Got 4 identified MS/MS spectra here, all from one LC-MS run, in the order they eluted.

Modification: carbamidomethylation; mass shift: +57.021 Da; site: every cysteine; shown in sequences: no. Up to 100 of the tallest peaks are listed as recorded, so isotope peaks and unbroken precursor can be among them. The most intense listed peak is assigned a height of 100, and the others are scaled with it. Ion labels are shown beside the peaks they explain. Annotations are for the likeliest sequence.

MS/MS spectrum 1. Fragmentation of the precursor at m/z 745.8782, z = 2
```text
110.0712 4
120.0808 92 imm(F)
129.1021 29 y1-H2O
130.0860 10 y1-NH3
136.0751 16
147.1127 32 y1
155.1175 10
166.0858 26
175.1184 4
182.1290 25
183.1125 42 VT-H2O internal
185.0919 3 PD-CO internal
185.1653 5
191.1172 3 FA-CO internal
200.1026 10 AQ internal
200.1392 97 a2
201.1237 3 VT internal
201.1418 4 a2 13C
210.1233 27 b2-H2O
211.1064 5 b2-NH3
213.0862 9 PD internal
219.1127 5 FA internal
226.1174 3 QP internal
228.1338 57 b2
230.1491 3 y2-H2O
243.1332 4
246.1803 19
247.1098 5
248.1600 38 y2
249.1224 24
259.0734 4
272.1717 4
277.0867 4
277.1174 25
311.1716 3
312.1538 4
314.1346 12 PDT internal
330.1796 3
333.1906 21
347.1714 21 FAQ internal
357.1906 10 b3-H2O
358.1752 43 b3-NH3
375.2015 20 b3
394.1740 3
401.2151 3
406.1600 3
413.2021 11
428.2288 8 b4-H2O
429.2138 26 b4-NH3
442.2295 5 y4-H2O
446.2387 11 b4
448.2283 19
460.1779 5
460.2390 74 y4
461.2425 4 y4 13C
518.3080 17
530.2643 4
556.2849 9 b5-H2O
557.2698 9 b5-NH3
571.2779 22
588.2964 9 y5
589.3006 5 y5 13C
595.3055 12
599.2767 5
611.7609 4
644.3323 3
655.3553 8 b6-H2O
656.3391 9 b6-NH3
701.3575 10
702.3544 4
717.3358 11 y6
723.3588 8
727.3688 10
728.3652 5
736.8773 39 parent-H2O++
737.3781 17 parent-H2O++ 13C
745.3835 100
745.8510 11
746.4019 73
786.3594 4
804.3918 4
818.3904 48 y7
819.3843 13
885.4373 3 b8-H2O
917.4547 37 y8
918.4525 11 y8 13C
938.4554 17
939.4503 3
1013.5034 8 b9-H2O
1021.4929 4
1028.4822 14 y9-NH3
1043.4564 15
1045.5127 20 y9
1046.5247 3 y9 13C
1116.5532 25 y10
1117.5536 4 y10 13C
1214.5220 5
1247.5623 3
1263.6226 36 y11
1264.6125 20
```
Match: QVFAQVTEQPDTK
Chance of being right: 99%
Monoisotopic mass: 1489.7413 Da | Protein match: Calponin-homology (CH) domain-containing protein (TRIADDRAFT_62084, B3SCS9)

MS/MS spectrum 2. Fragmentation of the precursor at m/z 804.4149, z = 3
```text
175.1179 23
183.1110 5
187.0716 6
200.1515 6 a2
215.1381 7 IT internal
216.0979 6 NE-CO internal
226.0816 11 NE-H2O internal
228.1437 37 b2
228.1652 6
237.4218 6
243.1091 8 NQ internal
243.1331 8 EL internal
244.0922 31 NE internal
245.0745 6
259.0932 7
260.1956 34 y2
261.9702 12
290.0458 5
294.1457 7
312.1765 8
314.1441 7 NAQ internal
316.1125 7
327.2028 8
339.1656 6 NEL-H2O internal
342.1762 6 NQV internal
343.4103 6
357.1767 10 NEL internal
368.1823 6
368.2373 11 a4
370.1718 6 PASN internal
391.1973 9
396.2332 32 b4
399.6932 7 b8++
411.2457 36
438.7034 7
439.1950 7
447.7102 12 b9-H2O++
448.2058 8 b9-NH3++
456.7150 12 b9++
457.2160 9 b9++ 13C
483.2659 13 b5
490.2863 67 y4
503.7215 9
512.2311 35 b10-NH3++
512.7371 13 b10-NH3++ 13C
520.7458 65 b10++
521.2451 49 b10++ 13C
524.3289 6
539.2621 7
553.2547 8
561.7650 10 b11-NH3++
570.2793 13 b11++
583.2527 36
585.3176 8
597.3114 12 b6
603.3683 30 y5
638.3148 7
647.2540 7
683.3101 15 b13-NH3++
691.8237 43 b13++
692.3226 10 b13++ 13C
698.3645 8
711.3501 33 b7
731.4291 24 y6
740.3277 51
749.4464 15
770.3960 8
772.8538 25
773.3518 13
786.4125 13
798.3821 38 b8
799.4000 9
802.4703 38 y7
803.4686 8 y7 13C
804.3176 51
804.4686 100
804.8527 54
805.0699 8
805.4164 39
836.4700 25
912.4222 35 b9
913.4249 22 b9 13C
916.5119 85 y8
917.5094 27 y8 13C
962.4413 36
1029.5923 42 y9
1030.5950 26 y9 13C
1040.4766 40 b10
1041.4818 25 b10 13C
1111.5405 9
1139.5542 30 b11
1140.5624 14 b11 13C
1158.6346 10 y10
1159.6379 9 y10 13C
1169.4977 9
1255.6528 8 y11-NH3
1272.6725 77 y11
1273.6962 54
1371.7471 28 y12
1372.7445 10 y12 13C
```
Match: RAPASNNSNQVNELNAQITELK
Chance of being right: 99%
Monoisotopic mass: 2410.2201 Da | Protein match: EB1 C-terminal domain-containing protein (TRIADDRAFT_57922, B3S246)

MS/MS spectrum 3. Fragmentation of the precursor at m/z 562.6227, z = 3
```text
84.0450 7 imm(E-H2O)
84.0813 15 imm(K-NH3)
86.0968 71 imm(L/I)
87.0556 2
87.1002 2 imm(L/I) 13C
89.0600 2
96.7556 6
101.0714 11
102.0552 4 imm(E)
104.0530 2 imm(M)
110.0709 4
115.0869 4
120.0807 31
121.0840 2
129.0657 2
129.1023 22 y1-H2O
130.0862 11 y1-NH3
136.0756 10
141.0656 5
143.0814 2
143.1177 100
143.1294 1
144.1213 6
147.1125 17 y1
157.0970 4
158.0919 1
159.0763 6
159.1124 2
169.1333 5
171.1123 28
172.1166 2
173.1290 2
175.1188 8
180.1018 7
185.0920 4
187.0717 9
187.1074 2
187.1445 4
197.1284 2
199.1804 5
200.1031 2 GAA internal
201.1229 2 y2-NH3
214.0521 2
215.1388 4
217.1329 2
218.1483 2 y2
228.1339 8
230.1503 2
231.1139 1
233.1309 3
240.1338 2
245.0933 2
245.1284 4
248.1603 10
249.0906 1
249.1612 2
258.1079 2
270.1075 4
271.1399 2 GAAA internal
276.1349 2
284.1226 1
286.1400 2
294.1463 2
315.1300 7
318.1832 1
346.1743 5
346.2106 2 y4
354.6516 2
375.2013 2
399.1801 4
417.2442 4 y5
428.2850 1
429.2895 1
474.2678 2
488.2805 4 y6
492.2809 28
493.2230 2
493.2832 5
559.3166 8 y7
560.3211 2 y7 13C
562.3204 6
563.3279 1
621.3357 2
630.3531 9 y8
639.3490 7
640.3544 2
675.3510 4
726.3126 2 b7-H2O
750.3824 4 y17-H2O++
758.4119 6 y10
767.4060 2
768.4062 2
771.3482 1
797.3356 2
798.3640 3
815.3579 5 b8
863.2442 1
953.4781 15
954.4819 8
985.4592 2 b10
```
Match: APM(+15.99)PETTALGAAAAAGAAK
Chance of being right: 98%
Monoisotopic mass: 1684.8454 Da | Protein match: Probable glycerol kinase (TRIADDRAFT_20207, B3RIG4)

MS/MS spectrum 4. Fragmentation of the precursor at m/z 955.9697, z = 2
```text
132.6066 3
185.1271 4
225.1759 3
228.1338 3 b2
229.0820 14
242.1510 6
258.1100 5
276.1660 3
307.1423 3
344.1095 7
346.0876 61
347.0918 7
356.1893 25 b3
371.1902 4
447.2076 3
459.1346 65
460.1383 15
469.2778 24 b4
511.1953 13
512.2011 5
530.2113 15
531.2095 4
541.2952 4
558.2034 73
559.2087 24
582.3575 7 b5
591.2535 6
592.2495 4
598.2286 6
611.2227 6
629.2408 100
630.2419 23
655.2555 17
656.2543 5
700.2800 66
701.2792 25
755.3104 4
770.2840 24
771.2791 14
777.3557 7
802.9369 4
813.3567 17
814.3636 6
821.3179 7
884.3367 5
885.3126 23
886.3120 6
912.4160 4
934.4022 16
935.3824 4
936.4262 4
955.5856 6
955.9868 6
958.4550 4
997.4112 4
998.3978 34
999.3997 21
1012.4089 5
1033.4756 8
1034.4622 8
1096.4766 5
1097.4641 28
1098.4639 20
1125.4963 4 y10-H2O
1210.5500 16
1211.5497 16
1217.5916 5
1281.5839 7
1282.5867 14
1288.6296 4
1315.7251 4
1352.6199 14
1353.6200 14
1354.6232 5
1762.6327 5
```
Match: INQIIADDPDQLEQLAD
Chance of being right: 90%
Monoisotopic mass: 1909.9269 Da | Protein match: RNA helicase (TRIADDRAFT_50410, B3RZN1)

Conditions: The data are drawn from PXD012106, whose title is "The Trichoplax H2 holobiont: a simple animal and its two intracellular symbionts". Source organism: Trichoplax sp. H2. Metaproteomics of whole Trichoplax H2 animals hosting two intracellular bacterial symbionts. Pooled samples of 10 or 30 individuals were analysed to characterise symbiont physiology. No experimental contrast between conditions is designed. Recorded for this sample: material: whole animals. The protease here was trypsin. Spectra were recorded on Q Exactive using HCD fragmentation.